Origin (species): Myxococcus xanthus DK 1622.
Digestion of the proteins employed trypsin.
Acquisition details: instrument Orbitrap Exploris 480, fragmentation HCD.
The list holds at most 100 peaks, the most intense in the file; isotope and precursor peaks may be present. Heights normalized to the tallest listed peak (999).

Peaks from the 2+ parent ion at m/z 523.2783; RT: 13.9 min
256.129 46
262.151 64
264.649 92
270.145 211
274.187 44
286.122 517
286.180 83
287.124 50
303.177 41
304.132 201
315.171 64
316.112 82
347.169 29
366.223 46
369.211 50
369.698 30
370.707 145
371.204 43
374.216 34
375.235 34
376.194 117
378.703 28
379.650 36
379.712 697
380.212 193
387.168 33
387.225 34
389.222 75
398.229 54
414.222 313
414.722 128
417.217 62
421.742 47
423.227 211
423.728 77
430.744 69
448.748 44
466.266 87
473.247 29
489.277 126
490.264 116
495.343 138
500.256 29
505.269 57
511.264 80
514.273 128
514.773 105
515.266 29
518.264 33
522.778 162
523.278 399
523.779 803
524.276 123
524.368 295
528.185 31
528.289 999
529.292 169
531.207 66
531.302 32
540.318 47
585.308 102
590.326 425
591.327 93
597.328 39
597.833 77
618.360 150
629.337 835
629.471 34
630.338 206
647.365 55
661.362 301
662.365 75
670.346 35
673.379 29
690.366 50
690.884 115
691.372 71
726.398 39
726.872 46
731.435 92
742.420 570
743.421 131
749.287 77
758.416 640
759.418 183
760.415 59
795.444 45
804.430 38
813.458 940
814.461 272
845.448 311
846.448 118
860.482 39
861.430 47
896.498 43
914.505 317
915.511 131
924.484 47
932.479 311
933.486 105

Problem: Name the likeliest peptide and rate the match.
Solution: MTALTPQQR (prob. 0.99)

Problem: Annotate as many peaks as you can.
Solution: 528.289 -> y4; 813.458 -> y7; 629.337 -> y5; 742.420 -> y6; 286.122 -> b3-H2O; 523.278 -> p(2+); 914.505 -> y8; 814.461 -> y7 M+1; 630.338 -> y5 M+1; 304.132 -> b3; 529.292 -> y4 M+1; 743.421 -> y6 M+1; 915.511 -> y8 M+1; 514.273 -> p-H2O(2+); 514.773 -> p-H2O(2+) M+1; 264.649 -> y4(2+); 511.264 -> y4-NH3; 389.222 -> a4; 315.171 -> y5(2+); 417.217 -> b4; 398.229 -> y7-H2O(2+); 287.124 -> b3-H2O M+1; 795.444 -> y7-H2O; 448.748 -> y8-H2O(2+); 896.498 -> y8-H2O; 303.177 -> y2; 387.225 -> int. TALT; 518.264 -> b5; 500.256 -> b5-H2O
Further peaks fit a co-eluting peptide: LSSPATLNSR, charge 2, m/z 523.29; its peaks: 262.151 -> y2; 376.194 -> y3; 489.277 -> y4; 590.326 -> y5; 661.362 -> y6; 758.416 -> y7; 845.448 -> y8; 932.479 -> y9